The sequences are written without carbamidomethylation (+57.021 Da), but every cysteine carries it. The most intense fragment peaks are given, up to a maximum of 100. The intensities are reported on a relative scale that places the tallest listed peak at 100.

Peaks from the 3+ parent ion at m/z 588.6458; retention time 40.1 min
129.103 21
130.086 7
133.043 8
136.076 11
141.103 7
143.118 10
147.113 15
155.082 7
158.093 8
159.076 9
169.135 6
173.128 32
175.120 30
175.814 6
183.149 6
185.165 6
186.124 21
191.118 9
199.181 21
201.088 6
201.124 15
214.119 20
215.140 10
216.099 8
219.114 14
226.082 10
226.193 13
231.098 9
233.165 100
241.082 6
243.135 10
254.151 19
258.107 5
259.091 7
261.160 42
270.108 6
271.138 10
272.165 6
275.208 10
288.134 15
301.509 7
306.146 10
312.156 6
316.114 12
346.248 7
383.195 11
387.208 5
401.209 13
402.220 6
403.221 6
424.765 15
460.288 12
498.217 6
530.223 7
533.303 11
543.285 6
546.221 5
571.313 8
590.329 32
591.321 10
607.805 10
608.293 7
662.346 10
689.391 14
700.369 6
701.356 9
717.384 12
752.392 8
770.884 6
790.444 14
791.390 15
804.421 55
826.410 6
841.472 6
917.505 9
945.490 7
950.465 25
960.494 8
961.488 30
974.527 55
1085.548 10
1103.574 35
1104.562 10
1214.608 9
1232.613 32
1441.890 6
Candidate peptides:
1) IFASIEEGISQENAKK (prob. 0.99)
Modifications: none
Calculated mass: 1762.9101 Da
Mass error: +3.1 ppm
Cleavages seen: 11 of 15
Source protein: Nucleotide-binding protein OGH68_21505 (OGH68_21505, A0ABY6I9V0)
Protein positions: 93-108
Organism: Streptomyces peucetius
Neutral mass: 1762.916 Da
Peak annotations: 129.103 (y(1)-H2O); 130.086 (y(1)-NH3); 147.113 (y(1)); 233.165 (a(2)); 261.160 (b(2)); 275.208 (y(2)); 288.134 (int. FAS-H2O); 306.146 (int. FAS); 316.114 (int. EEG); 346.248 (y(3)); 460.288 (y(4)); 543.285 (y(10)-H2O++); 607.805 (y(11)-H2O++); 608.293 (y(11)-NH3++); 700.369 (y(6)-NH3); 717.384 (y(6)); 752.392 (y(14)++); 804.421 (y(7)); 917.505 (y(8)); 974.527 (y(9)); 1103.574 (y(10)); 1214.608 (y(11)-H2O); 1232.613 (y(11))
Further peaks fit a co-eluting peptide: LLCTVGSLTGR, 2+, precursor 588.83. Ions: 175.120 (y(1)); 387.208 (b(3)); 533.303 (y(5)); 590.329 (y(6)); 689.391 (y(7)); 790.444 (y(8))

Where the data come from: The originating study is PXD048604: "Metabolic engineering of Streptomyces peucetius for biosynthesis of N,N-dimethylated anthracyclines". Material from Streptomyces peucetius subsp. caesius was analysed. The protein sample was treated with trypsin for digestion. The mass spectrometer used was Q Exactive HF, with HCD as the fragmentation method.